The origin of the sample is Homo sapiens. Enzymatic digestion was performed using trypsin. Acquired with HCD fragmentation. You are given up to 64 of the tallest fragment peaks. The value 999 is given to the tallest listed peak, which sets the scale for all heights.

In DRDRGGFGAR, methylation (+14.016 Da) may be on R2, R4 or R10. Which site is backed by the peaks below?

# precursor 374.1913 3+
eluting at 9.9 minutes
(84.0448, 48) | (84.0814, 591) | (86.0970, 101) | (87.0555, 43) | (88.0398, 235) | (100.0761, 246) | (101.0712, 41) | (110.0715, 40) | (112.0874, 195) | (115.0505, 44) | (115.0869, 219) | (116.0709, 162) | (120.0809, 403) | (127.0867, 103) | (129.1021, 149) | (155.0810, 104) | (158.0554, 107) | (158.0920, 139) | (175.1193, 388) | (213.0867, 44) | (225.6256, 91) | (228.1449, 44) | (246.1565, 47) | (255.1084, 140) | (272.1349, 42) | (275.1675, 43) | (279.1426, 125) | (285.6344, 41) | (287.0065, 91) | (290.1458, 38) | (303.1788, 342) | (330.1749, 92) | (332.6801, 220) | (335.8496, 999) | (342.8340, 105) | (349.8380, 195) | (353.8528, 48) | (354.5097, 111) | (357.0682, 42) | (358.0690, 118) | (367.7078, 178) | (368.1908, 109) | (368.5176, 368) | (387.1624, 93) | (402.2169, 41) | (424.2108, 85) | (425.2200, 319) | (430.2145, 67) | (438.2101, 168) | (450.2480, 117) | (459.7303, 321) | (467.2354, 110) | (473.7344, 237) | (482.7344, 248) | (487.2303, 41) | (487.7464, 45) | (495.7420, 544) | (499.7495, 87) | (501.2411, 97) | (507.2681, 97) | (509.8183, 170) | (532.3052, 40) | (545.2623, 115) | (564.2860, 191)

Modification at R4 explains y7^2+ at 367.7078, b3 at 387.1624 and y8^2+ at 425.2200; modification at R2 does not. R4, not R10, is consistent with y1 at 175.1193, y3 at 303.1788 and b9^2+ at 473.7344. Site: R4. Peptide: DRDR(+14.02)GGFGAR.

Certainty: near certain, 99%
Peak annotations:
a1	88.04
imm(R-NH3)	112.09
imm(F)	120.08
y1-NH3	158.09
y1	175.12
y4^2+	225.63
y2-H2O	228.14
y2	246.16
b2-NH3	255.11
b2	272.13
b4^2+	279.14
y3	303.18
y9^3+	335.85
y7^2+	367.71
p-H2O^3+	368.19
p-NH3^3+	368.52
b3	387.16
y8^2+	425.22
b8^2+	438.21
y4	450.25
b9^2+	473.73
y5	507.27
y6	564.29